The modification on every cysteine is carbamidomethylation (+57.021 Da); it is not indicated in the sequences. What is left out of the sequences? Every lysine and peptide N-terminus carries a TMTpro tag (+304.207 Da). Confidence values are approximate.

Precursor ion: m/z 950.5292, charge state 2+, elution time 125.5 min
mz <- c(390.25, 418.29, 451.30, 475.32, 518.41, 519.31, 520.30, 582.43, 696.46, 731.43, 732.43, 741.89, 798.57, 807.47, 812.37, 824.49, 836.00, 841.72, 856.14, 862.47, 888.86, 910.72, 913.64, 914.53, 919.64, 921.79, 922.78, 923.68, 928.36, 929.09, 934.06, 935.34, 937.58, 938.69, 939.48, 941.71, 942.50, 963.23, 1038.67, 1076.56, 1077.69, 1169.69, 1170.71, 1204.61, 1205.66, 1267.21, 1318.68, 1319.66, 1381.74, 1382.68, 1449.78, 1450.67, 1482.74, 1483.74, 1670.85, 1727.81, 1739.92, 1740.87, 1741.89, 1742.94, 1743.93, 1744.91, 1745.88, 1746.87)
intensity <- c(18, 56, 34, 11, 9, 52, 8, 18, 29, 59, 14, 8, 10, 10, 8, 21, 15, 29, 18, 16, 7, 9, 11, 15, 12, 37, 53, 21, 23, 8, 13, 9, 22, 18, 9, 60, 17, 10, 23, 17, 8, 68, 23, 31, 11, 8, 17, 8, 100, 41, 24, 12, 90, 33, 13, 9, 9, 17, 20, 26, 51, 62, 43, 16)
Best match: ITPDMTLQNMK
Chance of being right: 99%
Modifications: only the fixed ones
Calculated monoisotopic mass: 1899.0455 Da
Error: -0.9 ppm
Bond coverage: 9 of 10
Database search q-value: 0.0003
Protein's organism: Homo sapiens
Observed mass: 1899.044 Da
Residues the ladder does not order: P3-D4
Peak labels: y1 +K at 451.30, y2 +M at 582.43, y3 +N at 696.46, y4 +Q at 824.49, y5 +L at 937.58, y6 +T at 1038.67, y7 +M at 1169.69, y9 +PD at 1381.74, y10 +T at 1482.74, y10^2 at 741.89, b1 +I at 418.29, b2 +T at 519.31, b4 +PD at 731.43, b5 +M at 862.47, b7 +TL at 1076.56, b8 +Q at 1204.61, b9 +N at 1318.68, b10 +M at 1449.78, y4-NH3 at 807.47, a1 at 390.25, precursor-H2O^2 at 941.71, b2 isotope at 520.30, b4 isotope at 732.43, b7 isotope at 1077.69, y7 isotope at 1170.71, b8 isotope at 1205.66, b9 isotope at 1319.66, y9 isotope at 1382.68, b10 isotope at 1450.67, y10 isotope at 1483.74

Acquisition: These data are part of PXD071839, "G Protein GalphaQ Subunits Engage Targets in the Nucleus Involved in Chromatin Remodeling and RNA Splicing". Sample from Homo sapiens. Proximity labeling screen to identify signaling partners of the G protein alpha subunit Galphaq in HEK293A cells using TurboID fused to wild-type or constitutively active (Q209L) Galphaq, with a plasma membrane-targeted TurboID-CaaX as a non-specific control, each in triplicate. Biotinylated proteins were captured by streptavidin and quantified by TMT10plex multiplexed LC-MS/MS. Sample details: strain: HEK293A; material: cells; extract: streptavidin pulldown of biotinylated proteins; multiplexed conditions: Galphaq(Q209L)-TurboID, Galphaq(wild type)-TurboID, TurboID-CaaX control. Digestion: trypsin. Spectra were recorded on Orbitrap Fusion using CID fragmentation. Expect fragment mass errors of up to 0.5 m/z.